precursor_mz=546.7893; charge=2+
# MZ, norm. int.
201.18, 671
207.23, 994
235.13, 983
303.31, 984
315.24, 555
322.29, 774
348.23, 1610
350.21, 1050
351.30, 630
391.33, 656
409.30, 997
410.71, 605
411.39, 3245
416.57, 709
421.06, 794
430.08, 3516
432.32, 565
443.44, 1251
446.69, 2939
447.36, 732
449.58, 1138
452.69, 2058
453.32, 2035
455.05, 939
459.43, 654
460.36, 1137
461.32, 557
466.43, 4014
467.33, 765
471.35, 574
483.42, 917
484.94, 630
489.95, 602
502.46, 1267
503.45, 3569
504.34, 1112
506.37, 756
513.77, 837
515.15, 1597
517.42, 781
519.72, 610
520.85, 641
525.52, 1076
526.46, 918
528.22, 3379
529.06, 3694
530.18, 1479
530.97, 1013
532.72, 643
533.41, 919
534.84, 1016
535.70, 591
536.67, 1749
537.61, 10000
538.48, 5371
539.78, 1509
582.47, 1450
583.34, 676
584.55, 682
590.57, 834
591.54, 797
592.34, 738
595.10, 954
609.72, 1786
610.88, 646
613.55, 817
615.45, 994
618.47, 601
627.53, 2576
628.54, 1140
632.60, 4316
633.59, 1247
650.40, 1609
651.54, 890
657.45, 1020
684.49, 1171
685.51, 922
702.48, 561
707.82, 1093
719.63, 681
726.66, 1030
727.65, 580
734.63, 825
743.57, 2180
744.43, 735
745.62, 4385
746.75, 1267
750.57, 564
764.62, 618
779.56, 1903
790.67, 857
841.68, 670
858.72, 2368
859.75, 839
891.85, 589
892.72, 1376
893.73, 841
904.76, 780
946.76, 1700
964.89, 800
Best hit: SILELAGSM[Oxidation]R
Confidence: very high, 99%
Other possibilities: none
Modifications: oxidation on M9; Chemical formula: C45H81N13O16S; Mass error: -0.4 ppm; Matched intensity: 18%; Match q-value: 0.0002; Protein: Myb/SANT-like DNA-binding domain-containing protein (SELMODRAFT_419055, D8S7P2); Position in protein: 334-343; Organism: Selaginella moellendorffii; Neutral mass: 1091.564 Da; Order not shown by the fragments: L5-A6, M9-R10
Labelled peaks:
201.18,b2
322.29,y2
391.33,y3-18
409.30,y3
443.44,b4
466.43,y4
467.33,y4 M+1
503.45,y9(2+)
627.53,b6
628.54,b6 M+1
650.40,y6
651.54,y6 M+1
684.49,b7
779.56,y7
892.72,y8
893.73,y8 M+1

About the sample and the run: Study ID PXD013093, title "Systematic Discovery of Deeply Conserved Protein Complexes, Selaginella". The sample material stems from Selaginella moellendorffii. Sample conditions: run type: fraction series; material: green tissue; extract: native protein extract, size exclusion chromatography; fraction: SEC fraction 06. Digestion was done with trypsin. The mass spectrometer was Orbitrap Fusion Lumos. Fragment m/z values are accurate only to about 0.5.